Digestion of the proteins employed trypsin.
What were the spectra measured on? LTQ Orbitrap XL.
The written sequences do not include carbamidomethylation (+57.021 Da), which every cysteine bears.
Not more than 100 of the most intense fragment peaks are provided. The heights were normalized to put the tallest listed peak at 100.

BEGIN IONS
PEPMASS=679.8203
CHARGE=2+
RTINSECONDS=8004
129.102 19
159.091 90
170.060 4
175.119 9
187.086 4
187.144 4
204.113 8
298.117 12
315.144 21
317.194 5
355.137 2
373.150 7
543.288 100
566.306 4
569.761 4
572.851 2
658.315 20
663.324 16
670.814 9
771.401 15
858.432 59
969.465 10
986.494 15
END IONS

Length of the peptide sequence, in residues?
Length: 12 residues.

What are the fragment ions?
mz,ion
175.119,y1
317.194,y3
543.288,y5
658.315,y6
771.401,y7
858.432,y8
986.494,y9
373.150,b3
969.465,y9-NH3
355.137,b3-H2O
670.814,prec-H2O^2
315.144,internal WQ
159.091,immonium W

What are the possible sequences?
ADWQSLDPEAAR (confident, 99%)

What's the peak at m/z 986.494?
Identity of m/z 986.494: y9 - the last 9 residues (QSLDPEAAR), charge 1+.